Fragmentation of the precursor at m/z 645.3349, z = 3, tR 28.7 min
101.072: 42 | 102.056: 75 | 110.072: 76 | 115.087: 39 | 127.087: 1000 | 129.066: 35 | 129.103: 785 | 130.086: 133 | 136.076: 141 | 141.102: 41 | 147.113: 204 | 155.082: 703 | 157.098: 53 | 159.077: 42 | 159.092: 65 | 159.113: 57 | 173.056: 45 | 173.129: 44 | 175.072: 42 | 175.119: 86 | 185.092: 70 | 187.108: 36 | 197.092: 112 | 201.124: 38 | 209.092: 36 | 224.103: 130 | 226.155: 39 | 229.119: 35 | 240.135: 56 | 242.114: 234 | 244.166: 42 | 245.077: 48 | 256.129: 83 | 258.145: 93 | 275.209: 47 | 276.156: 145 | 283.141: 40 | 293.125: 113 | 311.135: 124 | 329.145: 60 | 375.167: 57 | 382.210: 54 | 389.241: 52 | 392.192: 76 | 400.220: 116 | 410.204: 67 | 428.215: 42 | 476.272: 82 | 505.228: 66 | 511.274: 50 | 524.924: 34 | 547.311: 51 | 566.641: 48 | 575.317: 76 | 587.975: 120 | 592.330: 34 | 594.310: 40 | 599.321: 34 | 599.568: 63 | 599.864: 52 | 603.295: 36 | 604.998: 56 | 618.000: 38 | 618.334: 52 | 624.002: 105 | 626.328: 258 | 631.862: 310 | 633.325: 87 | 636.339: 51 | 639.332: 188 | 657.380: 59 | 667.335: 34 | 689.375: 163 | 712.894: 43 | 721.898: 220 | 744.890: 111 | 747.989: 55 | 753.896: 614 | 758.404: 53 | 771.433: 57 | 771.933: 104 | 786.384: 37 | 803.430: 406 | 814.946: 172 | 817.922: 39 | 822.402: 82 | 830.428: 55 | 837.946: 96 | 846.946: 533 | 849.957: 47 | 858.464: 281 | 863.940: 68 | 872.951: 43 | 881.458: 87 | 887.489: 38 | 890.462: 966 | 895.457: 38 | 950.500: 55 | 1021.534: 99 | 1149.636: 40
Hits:
  GPSSVEDIKAKM[+15.9949]QASIEK (firm, 99%)
Modifications: oxidation on M12
Monoisotopic mass: 1932.9826 Da
Precursor error: +0.1 ppm
Matched intensity: 80%
Cleavages seen: 16 of 17
Organism: Homo sapiens
Ions assigned:
  147.113 y1
  276.156 y2
  389.241 y3
  476.272 y4
  547.311 y5
  822.402 y7
  950.500 y8
  1021.534 y9
  511.274 y9++
  1149.636 y10
  575.317 y10++
  631.862 y11++
  689.375 y12++
  753.896 y13++
  803.430 y14++
  846.946 y15++
  890.462 y16++
  626.328 y17+++
  155.082 b2
  242.114 b3
  329.145 b4
  428.215 b5
  129.103 y1-H2O
  130.086 y1-NH3
  258.145 y2-H2O
  758.404 y7-CH4SO
  599.864 y11-CH4SO++
  657.380 y12-CH4SO++
  721.898 y13-CH4SO++
  744.890 y13-H2O++
  771.433 y14-CH4SO++
  814.946 y15-CH4SO++
  837.946 y15-H2O++
  858.464 y16-CH4SO++
  881.458 y16-H2O++
  224.103 b3-H2O
  311.135 b4-H2O
  410.204 b5-H2O
  895.457 b9-H2O
  127.087 a2
  400.220 a5
  624.002 prec-CH4SO+++
  639.332 prec-H2O+++
  157.098 int(PS-CO)
  159.077 int(AS)
  159.113 int(SV-CO)
  173.129 int(SI-CO)
  175.072 int(SS)
  185.092 int(PS)
  187.108 int(SV)
  201.124 int(SI)
  229.119 int(VE)
  245.077 int(ED)
  101.072 Q immonium
  102.056 E immonium
  771.933 y14-CH4SO++ 13C

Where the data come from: Sample: Homo sapiens. Experimental condition: strain: K562; material: nuclear fraction; extract: total protein; method: nanoLC-MS/MS Q Exactive Plus, data-dependent. Protein digestion was performed with trypsin. Precursors were fragmented using HCD.